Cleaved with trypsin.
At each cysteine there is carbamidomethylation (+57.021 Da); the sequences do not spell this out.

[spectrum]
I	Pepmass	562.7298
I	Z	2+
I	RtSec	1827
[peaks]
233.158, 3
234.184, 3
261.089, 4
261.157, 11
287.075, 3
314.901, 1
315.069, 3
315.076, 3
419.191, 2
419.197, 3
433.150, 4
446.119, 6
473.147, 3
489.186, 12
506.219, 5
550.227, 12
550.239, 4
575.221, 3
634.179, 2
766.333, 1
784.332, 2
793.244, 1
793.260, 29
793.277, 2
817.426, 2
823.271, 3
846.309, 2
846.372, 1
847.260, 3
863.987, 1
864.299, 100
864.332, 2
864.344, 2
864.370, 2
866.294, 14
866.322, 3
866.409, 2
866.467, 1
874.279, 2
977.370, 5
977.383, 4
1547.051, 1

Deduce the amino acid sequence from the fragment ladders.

The precursor, m/z 562.7298 with charge state 2+, has neutral mass 1123.445 Da.

y series, read from the C-terminus, beginning at water plus a proton (19.018):
y ion 419.191: +400.173 = an unresolved gap
y ion 550.227: +131.036 = M
y ion 793.260: +243.033 = Y(+79.97)
y ion 864.299: +71.039 = A
y ion 977.383: +113.084 = L/I
Delta mass, final y ion to intact peptide (MH+): 147.07 = F

b ladder as read from the N-terminus, with a proton (1.007) as the base:
b2 261.157: +260.150 = a mass that would fit F + L/I
b ion 575.221: +314.064 = an unresolved gap

The steps fix FLAY[+79.9663]M[400.173], where a mass stands for residues that they leave open. L = Leu or Ile.

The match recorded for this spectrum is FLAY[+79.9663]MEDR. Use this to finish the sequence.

400.173 = EDR (calculated 400.171)
Its calculated mass is 1123.441 Da, and the precursor gives 1123.445.

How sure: confident
Peak assignments:
419.191: y(3)
550.227: y(4)
793.260: y(5)
864.299: y(6)
977.383: y(7)
489.186: y(7)^2+
261.157: b(2)
575.221: b(4)
847.260: y(6)-NH3
261.089: int ME
315.076: int AY[+79.9663]